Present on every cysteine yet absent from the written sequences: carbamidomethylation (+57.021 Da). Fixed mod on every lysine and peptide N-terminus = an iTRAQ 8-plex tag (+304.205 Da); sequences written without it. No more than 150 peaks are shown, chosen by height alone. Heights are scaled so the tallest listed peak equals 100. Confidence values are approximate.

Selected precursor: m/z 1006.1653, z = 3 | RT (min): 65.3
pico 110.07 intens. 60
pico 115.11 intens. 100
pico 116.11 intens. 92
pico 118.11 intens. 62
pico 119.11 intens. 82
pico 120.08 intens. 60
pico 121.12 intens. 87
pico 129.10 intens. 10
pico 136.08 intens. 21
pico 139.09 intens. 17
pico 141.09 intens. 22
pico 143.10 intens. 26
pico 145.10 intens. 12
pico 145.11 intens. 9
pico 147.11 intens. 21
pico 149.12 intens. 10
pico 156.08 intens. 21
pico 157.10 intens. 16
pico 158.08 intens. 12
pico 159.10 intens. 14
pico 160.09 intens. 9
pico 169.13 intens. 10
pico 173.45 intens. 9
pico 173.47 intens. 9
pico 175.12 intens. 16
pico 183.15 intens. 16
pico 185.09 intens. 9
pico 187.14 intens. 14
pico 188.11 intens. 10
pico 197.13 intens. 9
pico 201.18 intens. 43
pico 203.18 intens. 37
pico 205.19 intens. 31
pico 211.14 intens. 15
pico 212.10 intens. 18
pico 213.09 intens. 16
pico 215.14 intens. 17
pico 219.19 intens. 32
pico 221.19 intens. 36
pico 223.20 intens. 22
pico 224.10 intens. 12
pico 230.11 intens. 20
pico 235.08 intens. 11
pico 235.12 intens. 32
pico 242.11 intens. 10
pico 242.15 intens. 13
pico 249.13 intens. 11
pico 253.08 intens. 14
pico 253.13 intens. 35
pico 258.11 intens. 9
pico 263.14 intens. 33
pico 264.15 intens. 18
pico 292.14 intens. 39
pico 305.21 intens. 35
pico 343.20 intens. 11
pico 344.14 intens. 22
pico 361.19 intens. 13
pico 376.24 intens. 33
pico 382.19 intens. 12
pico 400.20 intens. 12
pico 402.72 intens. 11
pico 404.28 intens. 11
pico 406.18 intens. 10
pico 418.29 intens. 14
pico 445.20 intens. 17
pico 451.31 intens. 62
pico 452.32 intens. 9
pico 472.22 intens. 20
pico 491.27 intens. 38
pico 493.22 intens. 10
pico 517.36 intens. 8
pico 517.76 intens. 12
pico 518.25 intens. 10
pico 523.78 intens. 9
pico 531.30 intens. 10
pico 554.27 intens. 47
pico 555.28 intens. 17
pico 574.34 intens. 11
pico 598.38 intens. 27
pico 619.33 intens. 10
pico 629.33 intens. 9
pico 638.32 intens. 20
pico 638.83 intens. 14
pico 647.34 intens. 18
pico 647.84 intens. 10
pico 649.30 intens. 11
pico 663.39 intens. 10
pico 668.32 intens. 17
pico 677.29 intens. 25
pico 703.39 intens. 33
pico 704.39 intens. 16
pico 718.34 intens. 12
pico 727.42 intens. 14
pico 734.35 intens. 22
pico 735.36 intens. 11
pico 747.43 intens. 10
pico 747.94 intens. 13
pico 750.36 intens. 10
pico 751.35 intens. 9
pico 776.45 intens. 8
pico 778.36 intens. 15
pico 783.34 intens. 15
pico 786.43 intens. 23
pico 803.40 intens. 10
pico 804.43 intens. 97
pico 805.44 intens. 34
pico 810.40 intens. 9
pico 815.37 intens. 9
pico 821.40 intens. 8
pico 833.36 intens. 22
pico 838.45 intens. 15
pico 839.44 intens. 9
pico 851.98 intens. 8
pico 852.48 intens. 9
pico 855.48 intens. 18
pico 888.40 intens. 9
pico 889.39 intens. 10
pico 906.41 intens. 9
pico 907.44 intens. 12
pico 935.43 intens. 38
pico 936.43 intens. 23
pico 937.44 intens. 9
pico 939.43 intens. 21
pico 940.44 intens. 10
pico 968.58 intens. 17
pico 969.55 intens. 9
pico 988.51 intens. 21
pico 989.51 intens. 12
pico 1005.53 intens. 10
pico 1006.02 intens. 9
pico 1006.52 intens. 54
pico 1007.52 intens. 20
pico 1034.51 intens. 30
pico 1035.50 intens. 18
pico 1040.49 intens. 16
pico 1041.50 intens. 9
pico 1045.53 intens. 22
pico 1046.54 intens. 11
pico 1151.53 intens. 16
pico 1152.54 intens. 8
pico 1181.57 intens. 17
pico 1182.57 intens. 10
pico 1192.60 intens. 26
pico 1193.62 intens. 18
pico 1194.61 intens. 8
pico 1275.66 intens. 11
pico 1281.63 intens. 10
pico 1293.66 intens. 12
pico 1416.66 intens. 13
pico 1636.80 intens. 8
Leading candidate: ADGAN(+0.98)SNVFSM(+15.99)FEQTQIQEFK
Probability: 90%
Could also be: ADGANSN(+0.98)VFSM(+15.99)FEQTQIQEFK (5%)
Chemical formula: C118[13C]14H202N32[15N]2O44S | Theoretical neutral mass: 3015.4745 Da | Precursor mass error: -0.2 ppm | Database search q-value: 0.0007 | Protein: MYL2 (MYL2, Q8MHY0) | Residues: 10-30 | Organism: Sus scrofa | Measured neutral mass: 3015.474 Da | Stretches of unproven order: G3-A4, S10-Q16
Peak labels (first sequence): 115.11 tag reporter, 116.11 tag reporter, 118.11 tag reporter, 119.11 tag reporter, 121.12 tag reporter, 376.24 b1, 451.31 y1, 452.32 y1 13C, 491.27 b2, 598.38 y2, 619.33 b4, 727.42 y3, 734.35 b5, 735.36 b5 13C, 821.40 b6, 838.45 y4-NH3, 855.48 y4, 907.44 a7, 935.43 b7, 936.43 b7 13C, 937.44 b7 13C2, 968.58 y5, 1034.51 b8, 1181.57 b9, 1182.57 b9 13C

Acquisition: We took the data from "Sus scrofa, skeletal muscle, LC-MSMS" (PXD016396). Derived from Sus scrofa domesticus. Muscle lysed in SDS/urea buffer with PMSF, reduced with TCEP, alkylated with iodoacetamide, trypsin digested, iTRAQ 8-plex labelled, pooled and fractionated; nano-LC-MS/MS on an Orbitrap instrument. Recorded for this sample: run type: fraction series; strain: Duroc x Landrace x Large White crossbred; material: longissimus dorsi skeletal muscle; multiplexed diets: control (1.31% lysine), lysine deficiency (0.83% lysine), lysine rescue, pooled reference; fraction: 12. Protease: trypsin. MS instrument: Orbitrap Fusion | fragmentation: HCD.